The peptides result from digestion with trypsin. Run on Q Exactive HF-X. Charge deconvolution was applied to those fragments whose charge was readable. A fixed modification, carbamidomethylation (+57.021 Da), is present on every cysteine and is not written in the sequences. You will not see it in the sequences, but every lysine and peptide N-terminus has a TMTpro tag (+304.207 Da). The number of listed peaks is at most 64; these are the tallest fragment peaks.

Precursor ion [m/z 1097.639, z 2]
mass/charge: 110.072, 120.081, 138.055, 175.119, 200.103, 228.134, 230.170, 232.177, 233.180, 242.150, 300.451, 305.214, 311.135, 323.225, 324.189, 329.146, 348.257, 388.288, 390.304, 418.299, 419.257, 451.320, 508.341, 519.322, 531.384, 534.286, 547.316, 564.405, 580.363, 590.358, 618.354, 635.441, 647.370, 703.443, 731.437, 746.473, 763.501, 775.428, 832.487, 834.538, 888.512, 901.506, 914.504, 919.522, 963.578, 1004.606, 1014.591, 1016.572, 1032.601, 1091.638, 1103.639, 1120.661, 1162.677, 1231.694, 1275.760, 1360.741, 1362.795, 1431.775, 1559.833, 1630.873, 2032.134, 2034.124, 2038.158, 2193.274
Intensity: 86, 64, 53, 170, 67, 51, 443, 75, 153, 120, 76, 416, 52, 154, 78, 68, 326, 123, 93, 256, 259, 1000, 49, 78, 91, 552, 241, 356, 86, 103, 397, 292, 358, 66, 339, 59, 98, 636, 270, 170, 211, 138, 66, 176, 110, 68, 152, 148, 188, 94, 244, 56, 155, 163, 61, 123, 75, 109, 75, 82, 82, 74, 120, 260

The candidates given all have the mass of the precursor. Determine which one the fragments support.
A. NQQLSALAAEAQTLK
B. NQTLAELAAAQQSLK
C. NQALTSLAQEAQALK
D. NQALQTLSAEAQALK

Best fit: C
Matched ions (b and y): 6 for A, 9 for B, 24 for C and 16 for D.

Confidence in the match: firm
What each peak is: 200.103 (int QA), 305.214 (cleaved tag), 311.135 (int AQE-H2O), 329.146 (int AQE), 419.257 (b1), 451.320 (y1), 519.322 (a2), 547.316 (b2), 564.405 (y2), 590.358 (a3), 618.354 (b3), 635.441 (y3), 703.443 (a4), 731.437 (b4), 746.473 (y4-NH3), 763.501 (y4), 832.487 (b5), 834.538 (y5), 888.512 (y14^2), 901.506 (b6-H2O), 919.522 (b6), 963.578 (y6), 1004.606 (a7), 1014.591 (b7-H2O), 1032.601 (b7), 1091.638 (y7), 1103.639 (b8), 1162.677 (y8), 1231.694 (b9), 1275.760 (y9), 1360.741 (b10), 1362.795 (y10), 1431.775 (b11), 1559.833 (b12), 1630.873 (b13)